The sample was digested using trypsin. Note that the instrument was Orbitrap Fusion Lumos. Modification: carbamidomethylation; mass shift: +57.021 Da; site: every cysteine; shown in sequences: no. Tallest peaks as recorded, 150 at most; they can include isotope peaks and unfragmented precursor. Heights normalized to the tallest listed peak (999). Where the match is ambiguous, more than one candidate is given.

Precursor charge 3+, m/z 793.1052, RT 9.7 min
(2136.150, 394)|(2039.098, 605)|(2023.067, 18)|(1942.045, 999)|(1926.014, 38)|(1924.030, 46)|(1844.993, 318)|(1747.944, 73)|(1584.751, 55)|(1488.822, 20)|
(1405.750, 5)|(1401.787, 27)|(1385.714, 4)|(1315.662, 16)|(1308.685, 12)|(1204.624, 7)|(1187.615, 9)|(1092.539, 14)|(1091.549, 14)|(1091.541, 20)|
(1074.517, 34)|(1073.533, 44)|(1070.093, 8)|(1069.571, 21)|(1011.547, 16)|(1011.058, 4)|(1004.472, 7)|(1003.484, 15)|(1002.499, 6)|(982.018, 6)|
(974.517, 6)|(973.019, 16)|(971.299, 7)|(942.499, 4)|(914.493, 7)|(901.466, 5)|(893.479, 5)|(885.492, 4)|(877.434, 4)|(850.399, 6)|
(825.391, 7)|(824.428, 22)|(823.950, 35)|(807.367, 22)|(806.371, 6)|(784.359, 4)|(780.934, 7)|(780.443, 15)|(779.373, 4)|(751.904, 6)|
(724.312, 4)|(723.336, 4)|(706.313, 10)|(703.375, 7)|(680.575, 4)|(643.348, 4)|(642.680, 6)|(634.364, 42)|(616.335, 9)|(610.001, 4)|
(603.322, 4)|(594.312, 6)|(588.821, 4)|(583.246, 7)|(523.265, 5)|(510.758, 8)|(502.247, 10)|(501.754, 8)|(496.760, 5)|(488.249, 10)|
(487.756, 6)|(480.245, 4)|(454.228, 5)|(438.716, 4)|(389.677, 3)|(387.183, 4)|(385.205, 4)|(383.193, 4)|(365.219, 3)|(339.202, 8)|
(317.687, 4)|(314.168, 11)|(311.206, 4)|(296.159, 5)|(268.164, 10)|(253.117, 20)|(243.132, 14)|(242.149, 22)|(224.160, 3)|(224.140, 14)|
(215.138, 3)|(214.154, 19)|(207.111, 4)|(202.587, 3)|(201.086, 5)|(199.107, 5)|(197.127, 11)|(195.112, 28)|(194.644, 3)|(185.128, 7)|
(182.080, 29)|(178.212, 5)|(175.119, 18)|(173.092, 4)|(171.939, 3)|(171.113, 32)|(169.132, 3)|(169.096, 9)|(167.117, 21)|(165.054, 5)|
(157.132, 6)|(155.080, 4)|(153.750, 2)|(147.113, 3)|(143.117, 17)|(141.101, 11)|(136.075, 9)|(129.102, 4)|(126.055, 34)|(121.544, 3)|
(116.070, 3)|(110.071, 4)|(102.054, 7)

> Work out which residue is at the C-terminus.
R, that is, arginine.

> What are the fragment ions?
y1 +R at 175.119, y6 at 634.364, y6^2 at 317.687, y13 at 1401.787, y14 +S at 1488.822, y16^2 +SA at 823.950, y17 +T at 1747.944, y18 +P at 1844.993, y19 +P at 1942.045, y20 +P at 2039.098, y21 +P at 2136.150, b2 +GL at 171.113, b3 +A at 242.149, b4 +P at 339.202, y9-NH3 at 974.517, y9-NH3^2 at 487.756, y18-NH3^2 at 914.493, y19-H2O at 1924.030, y20-NH3^2 at 1011.547, b3-H2O at 224.140, a2 at 143.117, a3 at 214.154, a4 at 311.206, int(AP-CO) at 141.101, int(LA-CO) at 157.132, int(PP-CO) at 167.117, int(AP) at 169.096, int(LA) at 185.128, int(PP) at 195.112, int(PT) at 199.107, int(PPT) at 296.159, int(PPTS) at 383.193, int(SPSL) at 385.205, int(PPTSA) at 454.228, int(PPPTS) at 480.245

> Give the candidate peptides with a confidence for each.
* GLAPPPPTSASPSLLSNRPPPPAR, probability 99%